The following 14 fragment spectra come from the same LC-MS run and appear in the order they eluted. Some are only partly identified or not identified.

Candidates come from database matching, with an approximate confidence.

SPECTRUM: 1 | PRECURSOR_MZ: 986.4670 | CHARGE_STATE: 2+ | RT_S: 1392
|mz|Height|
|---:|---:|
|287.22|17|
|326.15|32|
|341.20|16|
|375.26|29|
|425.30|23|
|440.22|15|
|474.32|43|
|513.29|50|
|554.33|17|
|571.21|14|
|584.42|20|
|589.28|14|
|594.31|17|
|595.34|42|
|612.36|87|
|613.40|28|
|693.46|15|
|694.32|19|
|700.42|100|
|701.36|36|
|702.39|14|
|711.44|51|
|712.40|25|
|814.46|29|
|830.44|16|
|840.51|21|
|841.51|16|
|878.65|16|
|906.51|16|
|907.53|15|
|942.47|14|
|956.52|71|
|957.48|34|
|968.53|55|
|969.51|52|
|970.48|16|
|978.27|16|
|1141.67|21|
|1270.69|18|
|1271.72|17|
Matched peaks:
mz,ion
571.21,b5-H2O
589.28,b5
814.46,b7-NH3 or y16++
956.52,y10
957.48,y10 M+1
1141.67,y12
1270.69,y13
1271.72,y13 M+1
Match: TNEN[Deamidated]EIEGKPSGPASAQNK 0.50 or TN[Deamidated]ENEIEGKPSGPASAQNK 0.15

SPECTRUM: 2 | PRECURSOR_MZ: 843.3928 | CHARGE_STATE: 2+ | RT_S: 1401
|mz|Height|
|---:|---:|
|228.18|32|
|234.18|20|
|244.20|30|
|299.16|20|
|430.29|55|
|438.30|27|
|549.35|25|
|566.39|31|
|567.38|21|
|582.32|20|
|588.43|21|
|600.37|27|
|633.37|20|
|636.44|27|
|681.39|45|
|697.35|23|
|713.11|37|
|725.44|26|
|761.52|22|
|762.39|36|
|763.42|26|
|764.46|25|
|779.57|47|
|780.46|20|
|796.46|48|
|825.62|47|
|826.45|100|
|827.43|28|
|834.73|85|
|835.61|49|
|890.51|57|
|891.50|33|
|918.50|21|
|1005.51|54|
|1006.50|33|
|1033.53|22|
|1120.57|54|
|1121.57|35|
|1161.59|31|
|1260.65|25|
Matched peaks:
mz,ion
234.18,y2
438.30,y4
549.35,y5-NH3
566.39,y5
633.37,b5
681.39,y6
762.39,b6
796.46,y7
834.73,p-H2O++
890.51,b7
891.50,b7 M+1
1005.51,b8
1006.50,b8 M+1
1120.57,b9
1121.57,b9 M+1
Match: FRAEEEKN[Deamidated]DQGFSK 0.99
PTMs: deamidation on N8; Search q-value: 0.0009

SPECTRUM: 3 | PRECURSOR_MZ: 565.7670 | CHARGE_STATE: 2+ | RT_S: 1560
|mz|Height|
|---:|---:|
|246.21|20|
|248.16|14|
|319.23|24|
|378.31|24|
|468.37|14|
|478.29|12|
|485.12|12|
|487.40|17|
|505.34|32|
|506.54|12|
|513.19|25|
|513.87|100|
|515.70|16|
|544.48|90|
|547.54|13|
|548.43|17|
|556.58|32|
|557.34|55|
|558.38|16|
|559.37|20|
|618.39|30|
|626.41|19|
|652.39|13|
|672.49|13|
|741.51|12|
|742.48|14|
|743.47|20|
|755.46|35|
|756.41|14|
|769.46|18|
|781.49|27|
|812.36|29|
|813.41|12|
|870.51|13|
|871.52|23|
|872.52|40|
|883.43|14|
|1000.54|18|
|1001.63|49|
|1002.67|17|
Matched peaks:
mz,ion
248.16,y2
319.23,y3
378.31,y7++
487.40,y9++
505.34,y5
506.54,y5 M+1
513.19,b5
515.70,y10++
556.58,p-H2O++
618.39,y6
626.41,b6
755.46,y7
756.41,y7 M+1
812.36,b8
813.41,b8 M+1
883.43,b9
Match: [Carbamyl]-GGSMHIADATK 0.85
PTMs: carbamylation on the N-terminus; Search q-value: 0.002

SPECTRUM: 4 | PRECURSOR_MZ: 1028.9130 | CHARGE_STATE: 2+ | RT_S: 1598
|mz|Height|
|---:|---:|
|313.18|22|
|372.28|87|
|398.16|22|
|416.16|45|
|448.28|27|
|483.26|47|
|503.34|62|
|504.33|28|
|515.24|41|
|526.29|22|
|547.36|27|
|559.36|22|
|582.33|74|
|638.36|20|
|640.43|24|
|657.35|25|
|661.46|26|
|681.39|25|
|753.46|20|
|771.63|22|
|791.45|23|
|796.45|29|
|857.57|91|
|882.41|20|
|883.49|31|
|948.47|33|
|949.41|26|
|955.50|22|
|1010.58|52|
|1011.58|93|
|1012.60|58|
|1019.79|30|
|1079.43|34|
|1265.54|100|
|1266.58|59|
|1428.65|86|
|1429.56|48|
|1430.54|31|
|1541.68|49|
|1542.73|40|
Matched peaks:
mz,ion
398.16,b5-H2O
416.16,b5
515.24,b6
771.63,y13++
791.45,b8
1019.79,p-H2O++
1079.43,y9
1265.54,y11
1266.58,y11 M+1
1428.65,y12
1429.56,y12 M+1
1541.68,y13
1542.73,y13 M+1
Match: DGGGEVLYGETC[Carbamidomethyl]SHC[Carbamidomethyl]GSDR via the M+1 peak 0.90
PTMs: carbamidomethylation on C12 and carbamidomethylation on C15; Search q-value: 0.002

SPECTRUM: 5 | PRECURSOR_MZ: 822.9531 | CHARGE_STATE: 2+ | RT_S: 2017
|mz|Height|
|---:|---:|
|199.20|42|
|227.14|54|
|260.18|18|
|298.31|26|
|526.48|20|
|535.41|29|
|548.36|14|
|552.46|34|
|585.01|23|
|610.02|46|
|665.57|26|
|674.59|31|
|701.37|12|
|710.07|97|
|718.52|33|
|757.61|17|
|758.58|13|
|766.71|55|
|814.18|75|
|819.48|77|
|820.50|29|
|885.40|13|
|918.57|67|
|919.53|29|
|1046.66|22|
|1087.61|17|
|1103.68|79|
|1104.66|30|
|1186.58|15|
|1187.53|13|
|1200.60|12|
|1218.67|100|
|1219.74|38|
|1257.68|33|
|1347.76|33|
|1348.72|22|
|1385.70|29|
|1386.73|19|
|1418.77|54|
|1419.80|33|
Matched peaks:
mz,ion
199.20,a2
227.14,b2
298.31,b3
548.36,y4
552.46,y10++
610.02,y11++
665.57,y12-H2O++
674.59,y12++
701.37,y6-NH3
710.07,y13++
718.52,y6
757.61,y14-H2O++
766.71,y14++
814.18,p-H2O++
819.48,y7
820.50,y7 M+1
918.57,y8
919.53,y8 M+1
1046.66,y9
1103.68,y10
1104.66,y10 M+1
1200.60,y11-H2O
1218.67,y11
1219.74,y11 M+1
1347.76,y12
1348.72,y12 M+1
1418.77,y13
1419.80,y13 M+1
Match: ILAEN[Deamidated]GKVTGIELMR 0.98
PTMs: deamidation on N5; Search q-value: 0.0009

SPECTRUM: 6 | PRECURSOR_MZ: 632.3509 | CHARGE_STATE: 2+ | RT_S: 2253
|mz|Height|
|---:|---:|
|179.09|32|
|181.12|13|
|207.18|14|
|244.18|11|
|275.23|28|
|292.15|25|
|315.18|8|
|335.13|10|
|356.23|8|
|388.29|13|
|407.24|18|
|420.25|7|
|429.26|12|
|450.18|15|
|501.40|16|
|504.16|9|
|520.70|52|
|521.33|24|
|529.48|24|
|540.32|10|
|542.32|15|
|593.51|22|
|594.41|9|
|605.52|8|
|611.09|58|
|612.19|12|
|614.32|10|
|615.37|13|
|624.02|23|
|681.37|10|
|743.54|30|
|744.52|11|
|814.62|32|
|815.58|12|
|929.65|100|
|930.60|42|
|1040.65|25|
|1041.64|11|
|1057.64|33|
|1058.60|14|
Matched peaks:
mz,ion
179.09,a1
207.18,b1
275.23,y2
335.13,b2
388.29,y3
450.18,b3
501.40,y4
504.16,b4-NH3
521.33,b4
529.48,y9++
743.54,y6
744.52,y6 M+1
814.62,y7
815.58,y7 M+1
929.65,y8
930.60,y8 M+1
1040.65,y9-NH3
1041.64,y9-NH3 M+1
1057.64,y9
1058.60,y9 M+1
Match: [Carbamyl]-YQDALELIKK 0.85
PTMs: carbamylation on the N-terminus; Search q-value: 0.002

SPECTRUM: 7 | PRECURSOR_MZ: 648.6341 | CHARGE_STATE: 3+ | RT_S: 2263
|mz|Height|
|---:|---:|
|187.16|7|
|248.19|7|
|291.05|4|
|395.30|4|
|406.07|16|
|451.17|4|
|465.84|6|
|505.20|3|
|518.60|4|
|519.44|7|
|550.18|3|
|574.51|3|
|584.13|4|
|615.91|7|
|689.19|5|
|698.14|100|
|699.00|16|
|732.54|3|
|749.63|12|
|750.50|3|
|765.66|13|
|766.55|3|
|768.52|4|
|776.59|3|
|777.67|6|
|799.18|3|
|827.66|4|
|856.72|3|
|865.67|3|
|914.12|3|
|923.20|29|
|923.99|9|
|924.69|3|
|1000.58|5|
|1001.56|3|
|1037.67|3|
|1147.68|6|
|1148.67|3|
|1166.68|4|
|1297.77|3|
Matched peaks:
mz,ion
187.16,b2
584.13,b10++
749.63,b13++
1166.68,b10
Match: EGYVQISEIFTETANNE 0.60

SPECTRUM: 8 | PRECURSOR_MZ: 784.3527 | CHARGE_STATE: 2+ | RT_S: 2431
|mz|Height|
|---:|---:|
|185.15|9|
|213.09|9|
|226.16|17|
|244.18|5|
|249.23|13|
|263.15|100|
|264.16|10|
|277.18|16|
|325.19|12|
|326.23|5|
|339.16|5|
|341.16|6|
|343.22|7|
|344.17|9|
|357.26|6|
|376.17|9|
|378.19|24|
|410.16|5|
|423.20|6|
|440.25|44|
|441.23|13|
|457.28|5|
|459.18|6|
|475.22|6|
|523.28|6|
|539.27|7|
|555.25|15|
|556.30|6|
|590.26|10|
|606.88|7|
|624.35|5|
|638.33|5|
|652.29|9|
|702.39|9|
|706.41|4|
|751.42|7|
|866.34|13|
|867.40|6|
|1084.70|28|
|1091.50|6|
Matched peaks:
mz,ion
249.23,a2
263.15,y2
277.18,b2
378.19,y3
459.18,y4-H2O
523.28,b4
624.35,a5
652.29,b5
702.39,y6
751.42,b6
866.34,b7
867.40,b7 M+1
1091.50,b9
Match: LYMDEVDPQVDPF 0.99
PTMs: none; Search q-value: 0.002

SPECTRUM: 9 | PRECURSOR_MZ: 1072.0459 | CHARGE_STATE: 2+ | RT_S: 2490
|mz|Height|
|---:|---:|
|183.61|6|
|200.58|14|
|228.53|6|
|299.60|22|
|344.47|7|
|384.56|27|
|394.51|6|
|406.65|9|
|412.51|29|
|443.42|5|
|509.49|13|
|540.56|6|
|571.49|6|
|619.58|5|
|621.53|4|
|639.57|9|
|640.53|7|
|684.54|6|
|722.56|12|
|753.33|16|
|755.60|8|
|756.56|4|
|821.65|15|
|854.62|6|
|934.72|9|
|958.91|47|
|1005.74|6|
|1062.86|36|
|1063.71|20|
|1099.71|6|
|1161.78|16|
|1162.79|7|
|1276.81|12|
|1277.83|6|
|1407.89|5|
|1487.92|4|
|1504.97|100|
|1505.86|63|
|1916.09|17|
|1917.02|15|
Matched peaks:
mz,ion
200.58,a2 or y2-H2O
228.53,b2
384.56,a4
394.51,b4-H2O
406.65,y4
412.51,b4
509.49,b6-NH3
619.58,y6
621.53,b7-H2O
639.57,b7
722.56,y7
753.33,y15++
821.65,y8
934.72,y9
958.91,y20++
1005.74,y10
1062.86,y11
1063.71,y11 M+1
1161.78,y12
1162.79,y12 M+1
1276.81,y13
1277.83,y13 M+1
1407.89,y14
1487.92,y15-NH3
1504.97,y15
1505.86,y15 M+1
1916.09,y20
1917.02,y20 M+1
Match: QVPSGGLPMDVGAIVCNVSTAK 0.99
PTMs: none; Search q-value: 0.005

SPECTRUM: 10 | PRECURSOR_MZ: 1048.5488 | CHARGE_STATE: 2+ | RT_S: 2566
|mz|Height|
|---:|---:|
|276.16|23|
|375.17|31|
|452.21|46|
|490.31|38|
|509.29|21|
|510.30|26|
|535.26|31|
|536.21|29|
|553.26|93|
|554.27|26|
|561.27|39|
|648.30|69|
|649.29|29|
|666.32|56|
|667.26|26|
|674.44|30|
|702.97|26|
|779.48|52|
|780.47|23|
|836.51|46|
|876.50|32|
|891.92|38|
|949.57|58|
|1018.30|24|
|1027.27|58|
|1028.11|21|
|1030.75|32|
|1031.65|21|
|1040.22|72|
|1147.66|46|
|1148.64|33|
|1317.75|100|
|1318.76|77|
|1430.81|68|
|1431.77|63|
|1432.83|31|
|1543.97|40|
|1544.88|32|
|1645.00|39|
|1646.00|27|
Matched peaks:
mz,ion
276.16,y2
375.17,y3
452.21,b4
490.31,y4
535.26,b5-H2O
553.26,b5
554.27,b5 M+1
561.27,y5
648.30,b6-H2O
649.29,b6-H2O M+1
666.32,b6
667.26,b6 M+1
674.44,y6
702.97,b14-H2O++
779.48,b7
780.47,b7 M+1
836.51,b8
876.50,y8
949.57,b9
1147.66,y11
1148.64,y11 M+1
1317.75,y13
1318.76,y13 M+1
1430.81,y14
1431.77,y14 M+1
1543.97,y15
1544.88,y15 M+1
1645.00,y16
1646.00,y16 M+1
Match: [Carbamyl]-GVDHTILGIVGDTTLADVEK 0.80

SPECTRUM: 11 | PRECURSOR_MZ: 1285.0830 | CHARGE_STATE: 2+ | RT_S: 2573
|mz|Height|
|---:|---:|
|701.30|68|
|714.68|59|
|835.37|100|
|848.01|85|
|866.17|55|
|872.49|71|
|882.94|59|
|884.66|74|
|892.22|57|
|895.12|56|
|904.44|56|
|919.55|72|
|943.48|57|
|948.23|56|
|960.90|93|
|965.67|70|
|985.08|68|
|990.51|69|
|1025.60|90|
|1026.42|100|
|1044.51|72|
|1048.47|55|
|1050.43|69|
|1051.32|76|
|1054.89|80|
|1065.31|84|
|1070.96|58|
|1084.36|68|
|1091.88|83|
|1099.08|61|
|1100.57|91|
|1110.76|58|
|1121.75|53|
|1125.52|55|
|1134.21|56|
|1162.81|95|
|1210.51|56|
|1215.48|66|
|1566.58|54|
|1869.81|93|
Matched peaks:
mz,ion
701.30,b6
1566.58,y14
Match: EILMDVGSSAAGYGFEYVASTMDR 0.20 or SAESEFM[Oxidation]PETASAALQDSPRWSR 0.05 or DIIM[Oxidation]DVGTAAAGYGFEYVASTMDR 0.05

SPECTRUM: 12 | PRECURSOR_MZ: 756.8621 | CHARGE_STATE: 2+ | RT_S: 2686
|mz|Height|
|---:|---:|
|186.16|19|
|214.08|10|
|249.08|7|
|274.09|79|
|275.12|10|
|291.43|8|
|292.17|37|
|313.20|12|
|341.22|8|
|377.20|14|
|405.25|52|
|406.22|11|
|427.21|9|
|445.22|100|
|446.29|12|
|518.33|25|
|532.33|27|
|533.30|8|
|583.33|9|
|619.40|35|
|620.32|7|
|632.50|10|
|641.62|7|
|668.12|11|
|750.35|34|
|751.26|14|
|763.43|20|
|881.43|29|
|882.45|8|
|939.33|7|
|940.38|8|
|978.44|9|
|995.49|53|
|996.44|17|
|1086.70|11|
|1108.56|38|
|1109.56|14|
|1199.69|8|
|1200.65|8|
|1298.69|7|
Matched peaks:
mz,ion
186.16,y2-H2O
274.09,b2-H2O
292.17,b2
377.20,a3
405.25,b3
406.22,b3 M+1
427.21,y5-H2O
445.22,y5
446.29,y5 M+1
518.33,b4
532.33,y6
533.30,y6 M+1
619.40,y7
620.32,y7 M+1
632.50,b5
750.35,y8
751.26,y8 M+1
763.43,b6
881.43,y9
882.45,y9 M+1
978.44,y10-NH3
995.49,y10
996.44,y10 M+1
1108.56,y11
1109.56,y11 M+1
Match: [Carbamyl]-TFLLNMMSSPGSGK 0.90
PTMs: carbamylation on the N-terminus; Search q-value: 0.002

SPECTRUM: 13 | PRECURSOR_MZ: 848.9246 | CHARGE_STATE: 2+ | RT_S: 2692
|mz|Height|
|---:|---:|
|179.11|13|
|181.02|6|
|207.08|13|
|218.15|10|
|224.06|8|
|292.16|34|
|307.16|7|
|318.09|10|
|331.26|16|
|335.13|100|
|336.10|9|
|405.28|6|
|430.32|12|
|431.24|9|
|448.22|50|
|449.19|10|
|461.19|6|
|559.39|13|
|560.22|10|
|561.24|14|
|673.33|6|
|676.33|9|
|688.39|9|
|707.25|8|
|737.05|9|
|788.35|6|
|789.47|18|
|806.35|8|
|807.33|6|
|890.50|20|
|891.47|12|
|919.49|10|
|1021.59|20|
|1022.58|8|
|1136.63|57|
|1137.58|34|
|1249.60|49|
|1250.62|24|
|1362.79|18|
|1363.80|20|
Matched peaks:
mz,ion
179.11,a1
207.08,b1
218.15,y2
307.16,a2
318.09,b2-NH3
331.26,y3
335.13,b2
430.32,y4
448.22,b3
449.19,b3 M+1
559.39,y5
561.24,b4
676.33,b5
688.39,y6
737.05,y13-H2O++
789.47,y7
890.50,y8
891.47,y8 M+1
1021.59,y9
1022.58,y9 M+1
1136.63,y10
1137.58,y10 M+1
1249.60,y11
1250.62,y11 M+1
1362.79,y12
Match: [Carbamyl]-YQLLDMTTEEVLAK 0.85
PTMs: carbamylation on the N-terminus; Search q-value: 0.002

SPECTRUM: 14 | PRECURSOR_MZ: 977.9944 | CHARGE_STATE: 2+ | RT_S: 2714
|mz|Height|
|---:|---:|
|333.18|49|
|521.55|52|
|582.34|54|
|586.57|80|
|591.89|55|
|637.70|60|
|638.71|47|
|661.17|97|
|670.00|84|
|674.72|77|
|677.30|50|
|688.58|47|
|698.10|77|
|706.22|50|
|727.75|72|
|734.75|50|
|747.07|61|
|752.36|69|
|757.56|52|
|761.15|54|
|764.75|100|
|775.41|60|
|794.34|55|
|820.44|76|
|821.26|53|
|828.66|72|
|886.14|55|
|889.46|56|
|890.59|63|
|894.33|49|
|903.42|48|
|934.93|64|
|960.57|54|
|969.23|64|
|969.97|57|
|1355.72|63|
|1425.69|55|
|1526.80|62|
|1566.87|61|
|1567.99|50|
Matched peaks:
mz,ion
828.66,y15++
886.14,y16++
969.23,p-H2O++
1425.69,y13
1526.80,y14
1566.87,b15
1567.99,b15 M+1
Match: IADETAESLTEILSAIEK plus a sodium ion in place of a proton (+21.982 Da), site not determined 0.40

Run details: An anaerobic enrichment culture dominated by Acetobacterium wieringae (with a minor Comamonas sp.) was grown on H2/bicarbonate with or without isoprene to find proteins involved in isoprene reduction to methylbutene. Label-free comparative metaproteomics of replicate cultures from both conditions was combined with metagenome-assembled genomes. Sample details: organism: enrichment culture (Acetobacterium wieringae and Comamonas sp.); material: cells; medium: H2/bicarbonate minimal medium; treatment: isoprene; time: 10 days. Protein digestion was performed with trypsin. MS instrument: Orbitrap Fusion Lumos | fragmentation: HCD. Fragment tolerance: 0.5 m/z.